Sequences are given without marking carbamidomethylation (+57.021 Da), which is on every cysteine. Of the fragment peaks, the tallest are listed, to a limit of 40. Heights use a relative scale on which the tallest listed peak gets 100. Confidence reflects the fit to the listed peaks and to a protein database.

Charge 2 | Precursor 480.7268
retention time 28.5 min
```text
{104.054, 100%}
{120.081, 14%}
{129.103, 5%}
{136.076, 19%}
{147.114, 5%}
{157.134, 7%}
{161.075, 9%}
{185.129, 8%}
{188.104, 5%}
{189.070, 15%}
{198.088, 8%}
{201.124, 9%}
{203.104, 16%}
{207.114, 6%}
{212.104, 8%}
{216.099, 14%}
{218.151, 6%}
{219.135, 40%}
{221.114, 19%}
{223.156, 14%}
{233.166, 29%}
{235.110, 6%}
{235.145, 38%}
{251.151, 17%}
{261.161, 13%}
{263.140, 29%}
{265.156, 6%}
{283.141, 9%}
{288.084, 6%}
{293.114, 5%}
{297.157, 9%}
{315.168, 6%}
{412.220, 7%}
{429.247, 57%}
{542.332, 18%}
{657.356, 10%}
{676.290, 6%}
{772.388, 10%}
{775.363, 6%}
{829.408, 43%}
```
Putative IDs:
  MGDDLPNAK (99%)
Mods: none
Calculated mass: 959.4382 Da
Intensity explained: 49%
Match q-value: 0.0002
Residues whose order the peaks leave open: P6-N7
Peaks accounted for: immonium M (104.05) | y4 (429.25) | y8 (829.41) | y5 (542.33) | b2 (189.07) | y7 (772.39) | y6 (657.36) | y2-NH3 (201.12) | a2 (161.08) | int(PNA) (283.14) | int(PN) (212.10) | y4-NH3 (412.22) | int(GDD) (288.08) | y2 (218.15) | y3-NH3 (315.17) | y1-H2O (129.10) | y1 (147.11)

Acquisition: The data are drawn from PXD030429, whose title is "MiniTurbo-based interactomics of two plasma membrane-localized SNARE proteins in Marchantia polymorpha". Sample source (organism): Marchantia polymorpha. Proteins were subjected to digestion with trypsin. Instrument: Q Exactive, HCD.